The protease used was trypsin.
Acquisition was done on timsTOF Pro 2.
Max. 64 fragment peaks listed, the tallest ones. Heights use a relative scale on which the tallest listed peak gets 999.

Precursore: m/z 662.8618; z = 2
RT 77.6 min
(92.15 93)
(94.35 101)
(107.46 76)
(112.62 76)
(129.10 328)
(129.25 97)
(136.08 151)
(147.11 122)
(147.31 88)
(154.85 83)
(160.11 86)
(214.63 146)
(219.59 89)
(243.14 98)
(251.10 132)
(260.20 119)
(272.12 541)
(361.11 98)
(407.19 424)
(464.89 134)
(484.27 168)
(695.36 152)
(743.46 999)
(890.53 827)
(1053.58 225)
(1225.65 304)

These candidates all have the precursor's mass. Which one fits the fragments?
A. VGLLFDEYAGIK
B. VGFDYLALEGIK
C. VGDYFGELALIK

Option: C; peptide: VGDYFGELALIK. Matched b and y ion counts: 3 for A, 4 for B and 7 for C.

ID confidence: 0.99
Peak labels: 129.10 a2, 136.08 Y immonium, 147.11 y1, 243.14 int. EL, 260.20 y2, 272.12 b3, 743.46 y7, 890.53 y8, 1053.58 y9, 1225.65 y11